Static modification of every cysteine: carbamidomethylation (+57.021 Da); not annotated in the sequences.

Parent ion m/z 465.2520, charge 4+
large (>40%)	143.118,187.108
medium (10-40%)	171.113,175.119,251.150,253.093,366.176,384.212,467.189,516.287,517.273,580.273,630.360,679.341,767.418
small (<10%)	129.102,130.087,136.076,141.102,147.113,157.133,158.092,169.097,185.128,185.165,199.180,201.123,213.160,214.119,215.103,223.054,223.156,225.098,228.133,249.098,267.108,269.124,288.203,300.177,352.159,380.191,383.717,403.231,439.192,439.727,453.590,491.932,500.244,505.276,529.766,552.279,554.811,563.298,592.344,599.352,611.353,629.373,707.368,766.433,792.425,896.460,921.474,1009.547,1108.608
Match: GLDVDHLVIEHINVQ[Deamidated]R
Confidence: 90%
Next best: GLDVDHLVIEHIN[Deamidated]VQR 5%
Positional isomers that this scan does not fully resolve.
PTMs: deamidation on Q15
Formula: C81H132N24O26
Calculated mass: 1856.9745 Da
Error: +2.4 ppm
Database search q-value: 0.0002
Species: Caenorhabditis elegans
Observed mass: 1856.979 Da
Residues the ladder does not order: G1-L2, D3-V4, V14-Q15
Annotated peaks, assuming the first: 143.118 a2, 158.092 y1-NH3, 171.113 b2, 175.119 y1, 185.165 int(LV-CO), 187.108 int(DV-CO), 213.160 int(LV), 214.119 int(NV), 215.103 int(DV), 223.156 int(HL-CO), 225.098 int(DH-CO), 228.133 int(IN), 249.098 int(EH-H2O), 251.150 int(HL), 253.093 int(DH), 267.108 int(EH), 352.159 int(VDH), 366.176 int(DHL), 380.191 int(IEH), 384.212 y6^2, 403.231 y3, 439.727 y7-H2O^2, 453.590 y11^3, 467.189 int(DVDH), 491.932 y12^3, 505.276 y8^2, 517.273 y4, 554.811 y9^2, 563.298 y14^3, 611.353 y10^2, 630.360 y5, 767.418 y6, 896.460 y7, 1009.547 y8, 1108.608 y9

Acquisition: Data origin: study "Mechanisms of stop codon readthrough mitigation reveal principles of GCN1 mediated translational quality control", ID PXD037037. Organisms in this study: Caenorhabditis elegans and Homo sapiens. enzyme=trypsin. Setup: Q Exactive HF, HCD.